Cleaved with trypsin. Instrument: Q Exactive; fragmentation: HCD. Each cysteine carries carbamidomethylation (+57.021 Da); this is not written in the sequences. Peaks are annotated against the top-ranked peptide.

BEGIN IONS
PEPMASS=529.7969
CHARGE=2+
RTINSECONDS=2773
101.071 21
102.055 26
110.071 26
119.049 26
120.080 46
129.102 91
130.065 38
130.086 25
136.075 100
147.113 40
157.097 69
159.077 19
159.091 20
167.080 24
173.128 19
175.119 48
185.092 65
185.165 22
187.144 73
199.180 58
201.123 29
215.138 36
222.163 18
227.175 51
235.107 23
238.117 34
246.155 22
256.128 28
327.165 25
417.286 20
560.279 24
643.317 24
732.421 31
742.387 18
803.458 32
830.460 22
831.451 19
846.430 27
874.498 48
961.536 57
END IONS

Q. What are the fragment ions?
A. 129.102: y1-H2O; 130.086: y1-NH3; 147.113: y1; 157.097: a2; 167.080: b2-H2O; 185.092: b2; 238.117: b3-H2O; 256.128: b3; 327.165: b4; 417.286: y4; 732.421: y7; 803.458: y8; 874.498: y9; 961.536: y10

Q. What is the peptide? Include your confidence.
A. PSAASIDAAKK
How sure: firm, 99%
Could also be: -

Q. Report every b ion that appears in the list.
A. b2, b3 and b4.

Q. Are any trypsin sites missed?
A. Number missed: 1, directly after K10.

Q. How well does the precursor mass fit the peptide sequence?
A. Calculated m/z 529.7957 implies an error of +2.3 ppm.

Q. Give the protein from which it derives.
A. Streptavidin (P22629, Streptomyces avidinii), residues 159 to 169.